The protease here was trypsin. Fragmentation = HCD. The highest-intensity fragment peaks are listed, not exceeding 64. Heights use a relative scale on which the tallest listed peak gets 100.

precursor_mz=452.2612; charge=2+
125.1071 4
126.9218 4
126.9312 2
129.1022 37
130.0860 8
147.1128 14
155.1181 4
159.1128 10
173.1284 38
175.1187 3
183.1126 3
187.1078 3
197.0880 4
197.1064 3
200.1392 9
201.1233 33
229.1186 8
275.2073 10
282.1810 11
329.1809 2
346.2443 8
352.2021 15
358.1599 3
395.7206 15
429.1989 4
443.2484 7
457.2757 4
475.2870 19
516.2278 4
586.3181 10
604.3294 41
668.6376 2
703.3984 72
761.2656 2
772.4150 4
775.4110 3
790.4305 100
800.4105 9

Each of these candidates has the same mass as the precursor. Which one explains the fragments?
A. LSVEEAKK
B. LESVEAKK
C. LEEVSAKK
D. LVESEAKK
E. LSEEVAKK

Final answer: A, LSVEEAKK. Compare the matched b and y ions: 10 for A, 6 for B, 5 for C, 6 for D and 8 for E.

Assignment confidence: confident
Peak labels: y1-H2O at 129.10, y1-NH3 at 130.09, y1 at 147.11, internal-SV-CO at 159.11, a2 at 173.13, b2-H2O at 183.11, internal-SV at 187.11, internal-AK at 200.14, b2 at 201.12, internal-VE at 229.12, y2 at 275.21, b3-H2O at 282.18, internal-EAK at 329.18, y3 at 346.24, y6++ at 352.20, internal-VEE at 358.16, y7++ at 395.72, internal-VEEA at 429.20, y4-H2O at 457.28, y4 at 475.29, y5-H2O at 586.32, y5 at 604.33, y6 at 703.40, y7-H2O at 772.42, y7 at 790.43